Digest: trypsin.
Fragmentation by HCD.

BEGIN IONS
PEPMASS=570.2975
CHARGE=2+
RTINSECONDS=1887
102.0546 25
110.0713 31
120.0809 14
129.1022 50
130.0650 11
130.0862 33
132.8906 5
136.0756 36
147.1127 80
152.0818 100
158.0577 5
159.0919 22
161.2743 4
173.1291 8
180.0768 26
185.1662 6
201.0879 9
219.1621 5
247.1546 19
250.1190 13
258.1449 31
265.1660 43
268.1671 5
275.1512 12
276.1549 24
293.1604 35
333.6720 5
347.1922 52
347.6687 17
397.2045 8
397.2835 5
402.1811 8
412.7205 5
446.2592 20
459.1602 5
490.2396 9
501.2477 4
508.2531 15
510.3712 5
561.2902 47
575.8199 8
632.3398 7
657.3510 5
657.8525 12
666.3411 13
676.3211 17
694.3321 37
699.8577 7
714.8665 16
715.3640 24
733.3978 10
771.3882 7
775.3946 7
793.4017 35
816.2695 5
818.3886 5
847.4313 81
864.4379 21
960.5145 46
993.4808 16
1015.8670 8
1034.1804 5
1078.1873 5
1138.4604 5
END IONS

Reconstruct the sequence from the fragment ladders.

Precursor m/z = 570.2975, charge = 2+, neutral mass = 1138.580 Da.

From the C-terminus, the y series, with water plus one proton (19.018) as its origin:
y1 147.1127: +128.0949 = K
y2 276.1549: +129.0422 = E
y3 347.1922: +71.0373 = A
y4 446.2592: +99.0670 = V
y5 632.3398: +186.0806 = W
y7 847.4313: +215.0915 = tentatively N + T, or Q + S, order unknown
y8 960.5145: +113.0832 = L/I
From the last y ion to the intact peptide (MH+): 179.07 = H with the terminal +42.01

b-ion ladder, read starting at the N-terminus, from a single proton (1.007):
b1 180.0768: +179.0695 = H with the terminal +42.01
b2 293.1604: +113.0836 = L/I
b4 508.2531: +215.0927 = tentatively N + T, or Q + S, order unknown
b5 694.3321: +186.0790 = W
b6 793.4017: +99.0696 = V
b7 864.4379: +71.0362 = A
b8 993.4808: +129.0429 = E
From the last b ion to the whole peptide (MH+, less water): 128.10 = K

What the steps support is (ac)-HL[215.0927 Da]WVAEK; they leave the rest open. Any L could be I.

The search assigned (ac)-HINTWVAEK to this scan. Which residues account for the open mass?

NT accounts for the 215.0927 gap (calc. 215.091).
Total: 1138.577 Da calculated, 1138.580 Da from the precursor.

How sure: 99%
Identified fragments:
immonium E	102.0546
immonium H	110.0713
y1-H2O	129.1022
y1-NH3	130.0862
y1	147.1127
a1	152.0818
immonium W	159.0919
b1	180.0768
internal AE	201.0879
y2-H2O	258.1449
a2	265.1660
b2-H2O	275.1512
y2	276.1549
b2	293.1604
y3	347.1922
b5²⁺	347.6687
b6²⁺	397.2045
y4	446.2592
b4-H2O	490.2396
internal NTWV	501.2477
b4	508.2531
prec-H2O²⁺	561.2902
y5	632.3398
b5-H2O	676.3211
b5	694.3321
b6-H2O	775.3946
b6	793.4017
y7	847.4313
b7	864.4379
y8	960.5145
b8	993.4808